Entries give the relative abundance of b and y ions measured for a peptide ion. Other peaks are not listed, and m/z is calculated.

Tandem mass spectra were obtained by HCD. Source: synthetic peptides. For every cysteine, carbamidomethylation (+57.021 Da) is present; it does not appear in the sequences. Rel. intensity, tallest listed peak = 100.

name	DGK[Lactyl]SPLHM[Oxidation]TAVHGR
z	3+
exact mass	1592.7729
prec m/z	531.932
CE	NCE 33
mz	RA	Annotation
175.119	100	y1
232.140	7	y2
369.199	15	y3
404.203	9	b7²⁺
462.727	21	y8²⁺
468.268	13	y4
539.305	7	y5
567.795	23	y10²⁺
611.311	43	y11²⁺
640.353	33	y6
787.388	12	y7
//

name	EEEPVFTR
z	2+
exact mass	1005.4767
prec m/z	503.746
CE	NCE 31
mz	RA	Annotation
175.119	15	y1
259.092	20	b2
261.655	1	y4²⁺
276.167	22	y2
310.182	46	y5²⁺
388.135	1	b3
423.235	56	y3
522.303	19	y4
619.356	100	y5
731.325	1	b6
748.399	21	y6
877.441	2	y7
//

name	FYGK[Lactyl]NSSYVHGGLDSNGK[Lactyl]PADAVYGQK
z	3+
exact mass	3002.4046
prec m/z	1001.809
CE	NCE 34
mz	RA	Annotation
147.113	17	y1
275.171	5	y2
311.139	11	b2
332.193	15	y3
474.743	13	y9²⁺
495.256	42	y4
594.325	12	y5
665.362	15	y6
851.426	9	y8
948.479	100	y9
992.990	50	y19²⁺
1255.574	14	b10
//

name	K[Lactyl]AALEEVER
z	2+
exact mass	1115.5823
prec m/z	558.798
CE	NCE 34
mz	RA	Annotation
175.119	14	y1
272.160	21	b2
304.162	4	y2
343.198	39	b3
387.703	1	y6²⁺
403.230	7	y3
456.282	2	b4
532.273	12	y4
585.324	1	b5
661.315	26	y5
714.367	1	b6
774.399	35	y6
845.436	100	y7
916.473	49	y8
//

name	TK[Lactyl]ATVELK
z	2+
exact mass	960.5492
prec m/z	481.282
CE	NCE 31
mz	RA	Annotation
147.113	36	y1
260.197	27	y2
302.171	33	b2
351.687	1	b6²⁺
373.208	15	b3
389.239	12	y3
430.758	13	y7²⁺
474.256	3	b4
488.308	8	y4
573.324	2	b5
589.356	17	y5
660.393	100	y6
702.367	2	b6
815.451	1	b7
860.509	15	y7
//

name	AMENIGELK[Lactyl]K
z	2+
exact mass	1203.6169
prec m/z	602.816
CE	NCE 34
mz	RA	Annotation
147.113	30	y1
203.085	41	b2
332.127	10	b3
347.229	45	y2
446.170	10	b4
460.313	24	y3
559.254	4	b5
589.356	11	y4
646.377	100	y5
759.461	23	y6
873.504	36	y7
1002.547	41	y8
//

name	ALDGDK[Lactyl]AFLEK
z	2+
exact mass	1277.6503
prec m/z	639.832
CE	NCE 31
mz	RA	Annotation
147.113	48	y1
185.128	74	b2
276.155	23	y2
300.155	32	b3
357.177	7	b4
372.182	33	b7²⁺
389.239	29	y3
404.234	2	y6²⁺
536.308	41	y4
547.772	3	y9²⁺
604.314	10	y10²⁺
607.345	31	y5
807.461	20	y6
890.425	7	b8
922.488	3	y7
979.509	40	y8
1094.536	100	y9
//

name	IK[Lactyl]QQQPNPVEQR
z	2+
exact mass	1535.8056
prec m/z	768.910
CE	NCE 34
mz	RA	Annotation
175.119	22	y1
303.178	15	y2
314.207	30	b2
432.220	8	y3
442.266	12	b3
570.325	5	b4
628.341	19	y5
698.383	4	b5
742.384	4	y6
839.437	100	y7
967.496	24	y8
1095.554	25	y9
1223.613	39	y10
//

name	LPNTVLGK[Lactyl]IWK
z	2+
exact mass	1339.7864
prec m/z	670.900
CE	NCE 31
mz	RA	Annotation
147.113	23	y1
211.144	30	b2
325.187	11	b3
333.192	58	y2
408.753	1	y6²⁺
426.235	11	b4
446.276	14	y3
525.303	18	b5
597.848	1	b10²⁺
614.358	74	y10²⁺
638.387	6	b6
646.392	9	y4
695.409	1	b7
703.414	74	y5
816.498	100	y6
895.525	4	b8
915.566	47	y7
1008.609	6	b9
1016.614	51	y8
1130.657	54	y9
1194.688	2	b10
1227.710	10	y10
//